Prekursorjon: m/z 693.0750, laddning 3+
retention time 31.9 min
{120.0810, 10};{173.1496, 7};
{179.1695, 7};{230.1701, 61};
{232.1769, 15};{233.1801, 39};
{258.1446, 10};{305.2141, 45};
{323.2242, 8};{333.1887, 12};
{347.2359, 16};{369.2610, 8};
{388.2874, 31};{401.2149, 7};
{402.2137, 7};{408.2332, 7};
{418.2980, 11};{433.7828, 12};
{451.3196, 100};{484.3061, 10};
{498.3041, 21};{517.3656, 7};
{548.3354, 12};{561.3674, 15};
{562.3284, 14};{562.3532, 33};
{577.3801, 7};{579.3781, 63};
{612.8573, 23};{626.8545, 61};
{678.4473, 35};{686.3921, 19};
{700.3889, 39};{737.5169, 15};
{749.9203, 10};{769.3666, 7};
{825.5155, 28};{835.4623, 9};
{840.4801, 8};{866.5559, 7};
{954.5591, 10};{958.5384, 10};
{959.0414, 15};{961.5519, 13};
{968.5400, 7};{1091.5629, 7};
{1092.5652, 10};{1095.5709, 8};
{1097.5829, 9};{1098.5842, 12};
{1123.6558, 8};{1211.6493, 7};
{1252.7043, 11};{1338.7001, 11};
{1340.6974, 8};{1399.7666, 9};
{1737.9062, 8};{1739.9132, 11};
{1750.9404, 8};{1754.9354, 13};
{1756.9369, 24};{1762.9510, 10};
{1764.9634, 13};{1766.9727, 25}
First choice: (+304.21)-K(+304.21)EEQEFVQK(+304.21)
Reliability: 0.99
PTMs: a TMTpro tag on the N-terminus, a TMTpro tag on K1 and a TMTpro tag on K9; Chemical formula: C75[13C]21H156N16[15N]6O27; Explained intensity: 51%; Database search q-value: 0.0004; Species: Rattus norvegicus; Measured neutral mass: 2076.203 Da; Order taken from the database: none
Peak identities: {"451.32": "y1 +K(+304.21)", "579.38": "y2 +Q", "678.45": "y3 +V", "825.52": "y4 +F", "954.56": "y5 +E", "1211.65": "y7 +EQ", "1340.70": "y8 +E", "737.52": "b1 +(+304.21)-K(+304.21)", "369.26": "b1^2", "866.56": "b2 +E", "433.78": "b2^2", "498.30": "b3^2 +E", "1123.66": "b4 +Q", "562.33": "b4^2", "1252.70": "b5 +E", "626.85": "b5^2", "1399.77": "b6 +F", "700.39": "b6^2", "749.92": "b7^2 +V", "561.37": "y2-18", "562.35": "y2-17", "120.08": "imm. F", "305.21": "whole tag"}

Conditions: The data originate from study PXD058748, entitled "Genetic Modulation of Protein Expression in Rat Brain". Sample organism: Rattus norvegicus. The sample: material: whole brain. For digestion, trypsin was used. Peptides were fragmented with HCD and the spectra were recorded on Orbitrap Fusion.